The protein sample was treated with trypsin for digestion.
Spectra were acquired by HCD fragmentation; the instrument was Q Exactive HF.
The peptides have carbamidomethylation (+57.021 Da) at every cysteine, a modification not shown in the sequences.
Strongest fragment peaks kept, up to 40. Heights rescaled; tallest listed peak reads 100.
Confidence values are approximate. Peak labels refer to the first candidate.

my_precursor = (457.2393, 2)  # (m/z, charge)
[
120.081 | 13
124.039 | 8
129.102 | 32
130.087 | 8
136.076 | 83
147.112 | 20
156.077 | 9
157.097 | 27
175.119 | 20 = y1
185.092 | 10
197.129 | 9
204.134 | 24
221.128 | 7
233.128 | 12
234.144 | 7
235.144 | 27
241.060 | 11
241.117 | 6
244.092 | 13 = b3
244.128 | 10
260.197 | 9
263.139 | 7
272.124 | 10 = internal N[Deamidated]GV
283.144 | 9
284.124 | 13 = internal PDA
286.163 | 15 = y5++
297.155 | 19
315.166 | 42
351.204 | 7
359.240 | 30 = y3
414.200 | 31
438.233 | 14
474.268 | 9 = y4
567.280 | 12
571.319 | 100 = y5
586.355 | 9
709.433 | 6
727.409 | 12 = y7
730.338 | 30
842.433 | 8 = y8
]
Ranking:
#1 AN[Deamidated]GVPDAIR: confident, 99%
Monoisotopic mass: 912.4665 Da
Mass error: -2.7 ppm
Explained intensity: 31%
Cleavages seen: 7 of 8
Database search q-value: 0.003
Measured neutral mass: 912.464 Da
Order not shown by the fragments: A7-I8